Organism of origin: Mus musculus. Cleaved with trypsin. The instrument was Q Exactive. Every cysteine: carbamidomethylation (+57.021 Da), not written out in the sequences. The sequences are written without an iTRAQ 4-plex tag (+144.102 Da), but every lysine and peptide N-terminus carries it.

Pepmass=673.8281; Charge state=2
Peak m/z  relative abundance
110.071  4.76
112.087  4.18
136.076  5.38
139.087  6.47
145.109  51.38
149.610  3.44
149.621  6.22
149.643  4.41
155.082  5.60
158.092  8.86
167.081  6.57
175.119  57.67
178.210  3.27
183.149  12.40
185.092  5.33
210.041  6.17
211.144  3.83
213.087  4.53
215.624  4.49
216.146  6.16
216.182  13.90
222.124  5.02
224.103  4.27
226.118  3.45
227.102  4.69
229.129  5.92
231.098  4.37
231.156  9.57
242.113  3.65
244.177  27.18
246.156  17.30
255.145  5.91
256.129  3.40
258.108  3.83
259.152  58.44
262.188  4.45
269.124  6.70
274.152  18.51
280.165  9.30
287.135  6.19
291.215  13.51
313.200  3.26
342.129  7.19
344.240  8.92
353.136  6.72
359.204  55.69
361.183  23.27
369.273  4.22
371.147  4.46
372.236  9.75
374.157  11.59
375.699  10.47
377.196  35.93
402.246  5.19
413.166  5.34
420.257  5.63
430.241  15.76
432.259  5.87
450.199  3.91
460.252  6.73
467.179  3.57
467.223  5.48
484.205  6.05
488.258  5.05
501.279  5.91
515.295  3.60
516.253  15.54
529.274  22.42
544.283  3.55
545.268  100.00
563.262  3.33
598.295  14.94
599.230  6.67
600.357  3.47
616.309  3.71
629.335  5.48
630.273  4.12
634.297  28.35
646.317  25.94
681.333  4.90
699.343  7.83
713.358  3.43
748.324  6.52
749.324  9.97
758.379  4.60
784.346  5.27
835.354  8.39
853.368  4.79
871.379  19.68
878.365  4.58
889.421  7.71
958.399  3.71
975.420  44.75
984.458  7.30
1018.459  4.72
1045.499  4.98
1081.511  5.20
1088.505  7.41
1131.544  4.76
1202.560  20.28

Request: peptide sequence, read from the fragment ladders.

Precursor: m/z 673.8281; charge: 2+; neutral mass: 1345.642 Da.

y ladder from the C-terminus, baseline water + proton = 19.018:
y1 175.119: +156.101 = R
y2 246.156: +71.037 = A
y3 377.196: +131.040 = M
y? 563.262: +186.066 = possibly W, or A + D, or E + G
y? 634.297: +71.035 = A
y? 749.324: +115.027 = D
y? 878.365: +129.041 = E
y? 975.420: +97.055 = P
y? 1088.505: +113.085 = L/I
MH+ minus the last y ion: 258.14 = N with the terminal +144.10

We read the b series from the N-terminus, starting from a proton (1.007):
b1 259.152: +258.145 = N with the terminal +144.10
b2 372.236: +113.084 = L/I
b? 713.358: +341.122 = a stretch of undetermined residues

Combined: NLPEDA(186.066 Da)MAR. These steps give only the mass of each gap. Any L could be I.

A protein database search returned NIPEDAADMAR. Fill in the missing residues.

186.066 Da is AD, whose residues add up to 186.064.
Its calculated mass is 1345.642 Da, and the precursor gives 1345.642.

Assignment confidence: 99%
Fragment assignments:
175.119: y1 +R
246.156: y2 +A
377.196: y3 +M
563.262: y5 +AD
634.297: y6 +A
749.324: y7 +D
878.365: y8 +E
975.420: y9 +P
1088.505: y10 +I
259.152: b1 +N
372.236: b2 +I
713.358: b5 +PED
158.092: y1-NH3
229.129: y2-NH3
958.399: y9-NH3
231.156: a1
344.240: a2
258.108: internal-DAA
342.129: internal-PED
413.166: internal-PEDA
484.205: internal-PEDAA
599.230: internal-PEDAAD
112.087: immonium R-NH3
145.109: intact tag